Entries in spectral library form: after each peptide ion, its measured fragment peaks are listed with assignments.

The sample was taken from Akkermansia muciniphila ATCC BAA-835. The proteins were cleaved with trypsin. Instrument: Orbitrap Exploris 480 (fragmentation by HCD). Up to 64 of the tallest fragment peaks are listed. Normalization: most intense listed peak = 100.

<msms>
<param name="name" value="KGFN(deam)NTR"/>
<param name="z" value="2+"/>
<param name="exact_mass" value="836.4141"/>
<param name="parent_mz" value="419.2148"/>
<masses>101.071 104.017 104.053 110.071 112.087 115.087 120.081 129.102 130.032 145.061 147.059 147.113 155.081 158.092 167.081 175.119 184.109 186.123 195.088 214.101 242.096 288.202 304.161 323.671 324.164 332.675 346.672 361.184 362.714 375.182 390.208 396.191 400.229 402.177 402.731 404.701 407.198 408.208 409.697 410.202 410.701 411.244 412.875 413.207 416.139 417.129 425.262 454.250 489.751 498.263 505.237 522.279 527.284 536.248 539.306 549.751 555.278 592.296 652.305 667.401 709.326 724.422 740.344 821.472</masses>
<heights>8.3 6.1 6.5 100.0 13.5 8.3 12.7 73.2 13.0 7.8 45.6 5.9 7.0 12.0 27.1 66.1 6.6 9.9 6.7 6.0 8.9 13.2 18.5 8.8 12.7 71.5 26.9 6.2 16.2 28.3 35.2 6.0 13.1 10.1 7.7 8.3 7.9 14.3 6.0 8.1 24.5 48.7 11.2 12.8 14.4 6.7 23.2 6.1 11.0 10.7 29.2 6.0 46.1 6.9 33.6 16.5 58.8 15.7 24.3 8.5 90.0 28.1 10.6 16.2</heights>
<label>"" "" "" "" "Imm-R-NH3" "" "Imm-F" "" "" "" "" "" "" "y1-NH3" "" "y1" "" "b2" "" "" "" "" "" "" "" "" "" "" "" "" "y3" "" "" "" "" "" "" "" "" "" "precursor-NH3²⁺" "" "" "" "" "" "" "" "" "" "y4" "" "" "" "" "" "" "" "y5" "" "y6" "" "" ""</label>
</msms>
Assignment confidence: 0.99

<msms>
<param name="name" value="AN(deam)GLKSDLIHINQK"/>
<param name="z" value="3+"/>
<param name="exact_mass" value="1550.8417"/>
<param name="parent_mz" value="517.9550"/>
<masses>101.071 110.071 127.050 129.102 130.086 136.075 143.117 147.113 155.045 172.072 173.128 187.071 240.134 244.092 257.160 258.142 278.153 285.156 320.182 329.182 341.183 389.218 407.193 433.266 444.247 455.933 476.758 488.599 490.261 490.760 494.276 500.253 502.299 508.289 508.744 511.952 512.292 520.280 525.781 529.252 534.296 557.335 572.290 598.346 631.316 639.355 648.338 649.340 683.400 686.346 687.332 729.378 732.394 740.911 749.385 750.388 752.438 800.415 835.444 842.466 862.466 863.473 913.497 1067.586</masses>
<heights>8.4 67.0 16.9 100.0 21.8 12.5 9.0 32.3 19.0 60.4 12.2 8.5 22.0 9.7 9.7 10.3 20.3 10.2 45.7 15.4 11.4 25.8 10.7 9.4 10.2 35.1 11.2 15.7 11.8 17.8 66.2 16.5 39.4 14.4 9.3 10.0 12.4 16.0 21.1 11.2 22.2 8.3 14.7 29.6 15.6 70.8 24.8 28.1 18.9 13.6 19.4 10.1 8.6 18.6 36.4 70.0 8.6 34.9 14.1 10.4 11.2 29.9 25.2 15.7</heights>
<label>"Imm-Q" "Imm-H" "" "y1-H2O" "y1-NH3" "" "" "y1" "" "" "" "b2" "" "b3" "y2-H2O" "y2-NH3" "" "" "y5²⁺" "" "" "y3" "" "y7²⁺" "int. LKSD" "y12³⁺" "" "" "" "" "y13³⁺" "" "y4" "" "" "precursor-H2O³⁺" "" "" "b10²⁺" "" "y9²⁺" "" "" "y10²⁺" "" "y5" "" "" "y12²⁺" "" "b7" "" "y13-NH3²⁺" "y13²⁺" "" "" "y6" "b8" "" "" "" "" "b9" "y9"</label>
</msms>
Assignment confidence: 0.99

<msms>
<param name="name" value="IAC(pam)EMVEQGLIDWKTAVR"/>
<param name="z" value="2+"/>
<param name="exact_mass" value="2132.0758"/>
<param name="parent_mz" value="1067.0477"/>
<masses>110.071 129.102 147.059 175.119 185.128 187.144 304.097 345.224 359.174 375.132 383.192 418.232 435.136 446.273 488.217 506.171 534.204 543.259 574.367 591.262 605.240 619.257 690.325 711.365 718.325 760.447 823.443 835.454 847.367 853.494 875.474 887.967 894.452 948.537 974.984 975.483 988.557 1010.504 1015.024 1032.446 1058.066 1058.542 1061.616 1062.543 1071.565 1101.647 1128.105 1145.532 1158.664 1160.654 1180.593 1184.634 1216.114 1269.680 1272.652 1286.721 1322.223 1397.755 1398.749 1415.767 1472.307 1514.829 1645.871 1646.877</masses>
<heights>10.8 27.2 30.8 33.0 10.9 19.5 20.1 15.2 23.4 17.7 29.4 10.7 32.4 38.8 31.9 21.8 13.3 15.3 23.8 10.7 22.6 32.9 10.2 10.7 25.6 82.5 9.7 48.0 14.9 15.5 53.9 10.4 9.3 15.8 25.5 44.5 42.0 14.1 20.3 16.9 13.3 30.1 14.0 9.5 15.4 18.9 13.4 9.5 100.0 11.6 10.8 9.9 17.8 19.2 15.2 58.6 13.3 10.5 11.4 91.5 15.0 40.0 17.4 19.3</heights>
<label>"" "" "" "y1" "b2" "" "int. C(pam)E" "y3" "b3" "int. AC(pam)E" "" "" "int. C(pam)EM" "y4" "b4" "int. AC(pam)EM" "int. C(pam)EMV" "" "y5" "a5" "" "b5" "" "" "b6" "y6" "y14²⁺" "" "b7" "" "y7" "y15²⁺" "" "" "y16²⁺" "y16²⁺+i" "y8" "y17²⁺" "" "b9" "" "" "" "" "" "y9" "" "b10" "y10" "" "" "" "" "" "" "y11" "" "y12-H2O" "y12-NH3" "y12" "" "y13" "y14" "y14+i"</label>
</msms>
Assignment confidence: 0.90